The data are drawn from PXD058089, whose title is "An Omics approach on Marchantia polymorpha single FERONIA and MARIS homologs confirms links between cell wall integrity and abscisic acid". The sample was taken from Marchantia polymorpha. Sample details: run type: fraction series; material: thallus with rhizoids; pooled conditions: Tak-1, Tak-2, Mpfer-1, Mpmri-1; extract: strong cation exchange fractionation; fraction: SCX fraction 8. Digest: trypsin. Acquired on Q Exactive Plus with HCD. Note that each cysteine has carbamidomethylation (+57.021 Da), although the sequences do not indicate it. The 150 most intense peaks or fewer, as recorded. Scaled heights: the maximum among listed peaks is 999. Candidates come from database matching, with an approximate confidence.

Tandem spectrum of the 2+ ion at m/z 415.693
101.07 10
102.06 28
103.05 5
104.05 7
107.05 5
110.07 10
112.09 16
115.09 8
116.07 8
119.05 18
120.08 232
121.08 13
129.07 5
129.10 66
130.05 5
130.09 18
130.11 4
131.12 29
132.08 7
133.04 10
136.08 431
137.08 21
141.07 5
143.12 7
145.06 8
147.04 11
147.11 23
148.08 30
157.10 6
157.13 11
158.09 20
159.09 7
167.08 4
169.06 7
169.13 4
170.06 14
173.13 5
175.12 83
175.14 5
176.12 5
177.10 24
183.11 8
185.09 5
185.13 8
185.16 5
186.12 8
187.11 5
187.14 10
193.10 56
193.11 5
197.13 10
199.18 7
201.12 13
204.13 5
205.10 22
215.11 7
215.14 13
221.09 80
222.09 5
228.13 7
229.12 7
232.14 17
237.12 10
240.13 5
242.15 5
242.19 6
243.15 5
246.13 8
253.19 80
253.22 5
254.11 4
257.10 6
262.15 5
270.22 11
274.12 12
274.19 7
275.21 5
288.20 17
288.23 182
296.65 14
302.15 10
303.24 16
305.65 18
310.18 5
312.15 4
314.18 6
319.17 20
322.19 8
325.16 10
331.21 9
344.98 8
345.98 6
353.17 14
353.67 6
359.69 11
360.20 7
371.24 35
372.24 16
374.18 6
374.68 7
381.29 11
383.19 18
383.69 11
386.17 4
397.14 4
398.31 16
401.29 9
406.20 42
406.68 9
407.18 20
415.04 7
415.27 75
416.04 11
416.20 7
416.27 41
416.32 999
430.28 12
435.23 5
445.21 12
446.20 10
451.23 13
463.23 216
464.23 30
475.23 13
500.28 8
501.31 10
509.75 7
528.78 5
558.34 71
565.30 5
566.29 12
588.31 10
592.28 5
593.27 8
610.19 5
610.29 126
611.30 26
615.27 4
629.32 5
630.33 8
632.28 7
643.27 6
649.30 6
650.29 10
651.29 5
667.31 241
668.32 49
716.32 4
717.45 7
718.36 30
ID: YGFGSSGR
Match confidence: secure, 99%
Alternative assignments: none found
Mods: none
Calculated mass: 829.3719 Da
Share of listed intensity explained: 43%
Bonds covered: 7 of 7
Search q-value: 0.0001
From protein: Uncharacterized protein (AXG93_2584s1480, A0A176VGN8)
Residues whose order the peaks leave open: none
Peak assignments: 136.08 imm Y, 667.31 y7, 120.08 imm F, 463.23 y5, 610.29 y6, 175.12 y1, 221.09 b2, 193.10 a2, 668.32 y7 isotope, 406.20 y4, 464.23 y5 isotope, 611.30 y6 isotope, 177.10 internal GF-CO, 205.10 internal GF, 137.08 imm Y isotope, 319.17 y3, 407.18 precursor-NH3++, 158.09 y1-NH3, 305.65 y6++, 232.14 y2, 112.09 imm R-NH3, 296.65 y6-H2O++, 121.08 imm F isotope, 445.21 y5-H2O, 650.29 y7-NH3, 302.15 y3-NH3, 446.20 y5-NH3, 325.16 y7-H2O++, 145.06 internal GS, 593.27 y6-NH3, 215.11 y2-NH3, 649.30 y7-H2O, 222.09 b2 isotope, 592.28 y6-H2O, 176.12 y1 isotope